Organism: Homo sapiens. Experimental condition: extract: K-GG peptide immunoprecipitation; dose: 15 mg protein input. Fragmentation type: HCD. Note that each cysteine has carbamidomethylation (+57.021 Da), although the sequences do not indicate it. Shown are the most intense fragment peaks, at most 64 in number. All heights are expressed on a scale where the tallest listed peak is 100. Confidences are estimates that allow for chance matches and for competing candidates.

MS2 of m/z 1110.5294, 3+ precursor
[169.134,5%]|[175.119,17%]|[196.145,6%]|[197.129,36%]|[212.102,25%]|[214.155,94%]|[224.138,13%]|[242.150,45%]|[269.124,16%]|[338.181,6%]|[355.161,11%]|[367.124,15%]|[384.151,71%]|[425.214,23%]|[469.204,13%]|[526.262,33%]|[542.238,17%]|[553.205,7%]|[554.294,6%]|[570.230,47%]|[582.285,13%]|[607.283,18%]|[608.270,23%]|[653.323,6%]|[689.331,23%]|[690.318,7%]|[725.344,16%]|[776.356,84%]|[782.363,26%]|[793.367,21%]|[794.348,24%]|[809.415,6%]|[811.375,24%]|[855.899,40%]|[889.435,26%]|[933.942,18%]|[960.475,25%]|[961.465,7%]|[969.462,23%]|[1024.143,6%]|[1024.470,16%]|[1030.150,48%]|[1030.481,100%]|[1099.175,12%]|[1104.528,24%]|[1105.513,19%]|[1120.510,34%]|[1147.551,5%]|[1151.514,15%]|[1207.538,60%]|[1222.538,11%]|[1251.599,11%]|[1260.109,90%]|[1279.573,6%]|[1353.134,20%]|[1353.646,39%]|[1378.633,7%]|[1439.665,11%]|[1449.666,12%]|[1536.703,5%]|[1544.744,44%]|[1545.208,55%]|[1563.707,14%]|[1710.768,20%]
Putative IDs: {"QLPNGDWPQENIAGVFNKSCAISYTSYRN": "high"}
Elemental formula: C146H217N41O47S
Monoisotopic mass: 3328.5571 Da
Error: +2.8 ppm
Intensity explained: 65%
Cleavages seen: 11 of 28
Organism: Homo sapiens
Order taken from the database: Q1-L2, P3-D6, P8-Q9, E10-N11, G14-V15, K18-S26, Y27-N29
Matched peaks: [(212.102, "int PN"), (214.155, "a2"), (224.138, "b2-H2O"), (242.150, "b2"), (269.124, "int PNG"), (355.161, "int PQE"), (384.151, "int PNGD"), (469.204, "int PQEN"), (570.230, "int PNGDW"), (582.285, "int PQENI"), (607.283, "b6-H2O"), (608.270, "b6-NH3"), (653.323, "int PQENIA"), (725.344, "y12^2"), (782.363, "y13^2"), (793.367, "b7-H2O"), (794.348, "b7-NH3"), (811.375, "b7"), (855.899, "y14^2"), (933.942, "y16^2"), (960.475, "y17-H2O^2"), (969.462, "y17^2"), (1030.150, "y27^3"), (1030.481, "y27^3 isotope"), (1104.528, "prec-H2O^3"), (1147.551, "y20^2"), (1251.599, "y22-NH3^2"), (1260.109, "y22^2"), (1279.573, "b11"), (1353.134, "y23^2"), (1353.646, "y23^2 isotope"), (1439.665, "b26^2"), (1449.666, "y12"), (1544.744, "y27^2"), (1563.707, "y13"), (1710.768, "y14")]